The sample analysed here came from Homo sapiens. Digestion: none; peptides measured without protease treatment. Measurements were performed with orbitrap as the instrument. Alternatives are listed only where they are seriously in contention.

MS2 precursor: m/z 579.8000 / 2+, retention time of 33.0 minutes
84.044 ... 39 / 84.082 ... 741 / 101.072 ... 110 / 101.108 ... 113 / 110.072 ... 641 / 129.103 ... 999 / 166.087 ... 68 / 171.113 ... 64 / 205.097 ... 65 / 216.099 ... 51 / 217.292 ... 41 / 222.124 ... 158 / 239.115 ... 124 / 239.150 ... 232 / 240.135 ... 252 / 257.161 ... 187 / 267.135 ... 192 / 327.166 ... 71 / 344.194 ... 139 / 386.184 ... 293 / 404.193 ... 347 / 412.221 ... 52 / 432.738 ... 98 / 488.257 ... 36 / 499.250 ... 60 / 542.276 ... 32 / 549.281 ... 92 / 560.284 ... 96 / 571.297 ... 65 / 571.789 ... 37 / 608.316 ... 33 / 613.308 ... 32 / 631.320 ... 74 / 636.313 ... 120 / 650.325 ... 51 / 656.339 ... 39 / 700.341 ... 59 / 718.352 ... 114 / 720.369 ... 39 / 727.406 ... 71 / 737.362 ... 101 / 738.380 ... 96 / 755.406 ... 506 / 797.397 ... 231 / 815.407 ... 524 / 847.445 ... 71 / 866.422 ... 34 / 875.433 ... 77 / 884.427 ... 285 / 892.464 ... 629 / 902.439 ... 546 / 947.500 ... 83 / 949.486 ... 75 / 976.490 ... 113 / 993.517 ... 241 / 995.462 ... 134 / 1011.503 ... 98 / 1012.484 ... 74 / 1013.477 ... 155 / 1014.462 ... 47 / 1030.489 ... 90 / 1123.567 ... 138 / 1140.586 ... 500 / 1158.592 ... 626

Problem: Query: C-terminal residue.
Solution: Phenylalanine, F.

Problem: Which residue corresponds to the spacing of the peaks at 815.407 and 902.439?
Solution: Measured gap 87.032 versus residue mass 87.032: a match to serine (S).

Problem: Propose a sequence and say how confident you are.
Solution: KQSPSAGVHTF (prob. 99%)

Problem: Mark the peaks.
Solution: 84.082 is immonium K-NH3 | 110.072 is immonium H | 892.464 is b_9+ | 1158.592 is parent+ | 902.439 is y_9+ | 815.407 is y_8+ | 755.406 is b_8+ | 404.193 is y_3+ | 386.184 is y_3-H2O+ | 884.427 is y_9-H2O+ | 240.135 is b_2-NH3+ | 993.517 is b_10+ | 239.150 is b_2-H2O+ | 797.397 is y_8-H2O+ | 267.135 is y_2+ | 257.161 is b_2+ | 1013.477 is y_10-NH3+ | 344.194 is b_3+ | 239.115 is internal-HT | 718.352 is y_7+ | 101.108 is a_1+ | 976.490 is b_10-NH3+ | 101.072 is immonium Q | 738.380 is b_8-NH3+ | 560.284 is y_5+ | 549.281 is internal-PSAGVH | 1030.489 is y_10+ | 875.433 is b_9-NH3+ | 631.320 is y_6+ | 1012.484 is y_10-H2O+ | 327.166 is b_3-NH3+ | 166.087 is y_1+ | 700.341 is y_7-H2O+ | 412.221 is internal-PSAGV | 216.099 is internal-QS | 84.044 is immonium Q-NH3 | 656.339 is b_7+ | 488.257 is b_10-H2O++ | 613.308 is y_6-H2O+ | 542.276 is y_5-H2O+

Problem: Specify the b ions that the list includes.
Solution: b2, b3, b7, b8, b9 and b10.